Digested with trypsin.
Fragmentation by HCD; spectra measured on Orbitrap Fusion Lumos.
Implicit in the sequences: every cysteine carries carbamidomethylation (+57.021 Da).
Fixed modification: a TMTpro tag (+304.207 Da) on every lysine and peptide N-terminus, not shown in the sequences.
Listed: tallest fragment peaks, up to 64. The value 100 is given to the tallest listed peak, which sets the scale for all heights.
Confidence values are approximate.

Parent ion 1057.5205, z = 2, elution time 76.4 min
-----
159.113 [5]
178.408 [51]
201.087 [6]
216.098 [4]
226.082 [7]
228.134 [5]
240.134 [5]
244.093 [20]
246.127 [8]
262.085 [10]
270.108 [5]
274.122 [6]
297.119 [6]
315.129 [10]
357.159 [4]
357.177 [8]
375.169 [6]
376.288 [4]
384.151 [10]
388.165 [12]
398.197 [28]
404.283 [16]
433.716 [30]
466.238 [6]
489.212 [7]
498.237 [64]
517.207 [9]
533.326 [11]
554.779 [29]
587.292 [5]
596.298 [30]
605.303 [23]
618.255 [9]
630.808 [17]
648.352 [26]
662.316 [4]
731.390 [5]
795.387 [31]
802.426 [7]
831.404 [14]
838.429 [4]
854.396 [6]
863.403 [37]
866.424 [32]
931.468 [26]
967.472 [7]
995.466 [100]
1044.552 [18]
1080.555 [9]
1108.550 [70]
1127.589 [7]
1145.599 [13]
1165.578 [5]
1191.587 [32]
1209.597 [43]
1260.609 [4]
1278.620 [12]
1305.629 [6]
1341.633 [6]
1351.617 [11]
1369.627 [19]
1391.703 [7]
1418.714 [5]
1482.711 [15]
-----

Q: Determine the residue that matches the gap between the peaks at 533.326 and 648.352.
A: Gap 115.026: aspartate (D), residue mass 115.027.

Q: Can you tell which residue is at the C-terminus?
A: Leucine or isoleucine (L/I).

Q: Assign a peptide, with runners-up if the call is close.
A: VEDM(+15.99)AELTCLNEASVL
Assignment confidence: confident, 99%

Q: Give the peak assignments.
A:
ion	m/z
b6+	995.47
b7+	1108.55
b8+	1209.60
b8-H2O+	1191.59
b5+	866.42
b4+	795.39
b6-CH4SO+	931.47
b3+	648.35
b9+	1369.63
b7-CH4SO+	1044.55
b1+	404.28
b10+	1482.71
b8-CH4SO+	1145.60
internal-CLN	388.17
b9-H2O+	1351.62
b2+	533.33
internal-NEA	315.13
internal-CLNE	517.21
a7+	1080.56
internal-LNE	357.18
b5-CH4SO+	802.43
a6+	967.47
internal-TCLN	489.21
internal-NEA-H2O	297.12
internal-LTC	375.17
b9-CH4SO+	1305.63
a9+	1341.63
b10-CH4SO+	1418.71
b4-CH4SO+	731.39
a1+	376.29
internal-LTC-H2O	357.16
a5+	838.43

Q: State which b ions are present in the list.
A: b1, b2, b3, b4, b5, b6, b7, b8, b9 and b10.

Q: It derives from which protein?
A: Myosin-10 (MYH10, P35580), residues 87 to 102 (other genes whose proteins hold it: 2).